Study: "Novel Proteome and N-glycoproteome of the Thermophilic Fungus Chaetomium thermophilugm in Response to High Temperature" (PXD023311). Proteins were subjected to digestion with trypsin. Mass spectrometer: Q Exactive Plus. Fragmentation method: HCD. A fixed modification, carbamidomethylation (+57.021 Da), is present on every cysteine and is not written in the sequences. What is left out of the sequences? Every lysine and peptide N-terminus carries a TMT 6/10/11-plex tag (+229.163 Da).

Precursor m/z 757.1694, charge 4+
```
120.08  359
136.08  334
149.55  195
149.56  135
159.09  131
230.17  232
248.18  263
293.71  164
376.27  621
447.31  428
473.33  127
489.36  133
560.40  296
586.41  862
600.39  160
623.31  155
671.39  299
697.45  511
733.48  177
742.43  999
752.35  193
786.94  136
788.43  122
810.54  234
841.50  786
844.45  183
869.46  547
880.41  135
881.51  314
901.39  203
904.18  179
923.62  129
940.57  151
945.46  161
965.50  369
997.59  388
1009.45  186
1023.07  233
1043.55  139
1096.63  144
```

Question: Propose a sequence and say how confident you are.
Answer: VDGIGAVVGVGGQDNEMFQLIHLAK - very high

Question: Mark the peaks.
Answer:
* 742.43 = b6
* 841.50 = b7
* 376.27 = y1
* 697.45 = y4
* 447.31 = y2
* 997.59 = b9
* 965.50 = y15^2+
* 120.08 = imm(F)
* 671.39 = b5
* 560.40 = y3
* 810.54 = y5
* 230.17 = intact tag
* 844.45 = y12^2+
* 940.57 = b8
* 1043.55 = y17^2+
* 786.94 = y11^2+
* 923.62 = y6

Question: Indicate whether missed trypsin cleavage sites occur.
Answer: No site was missed.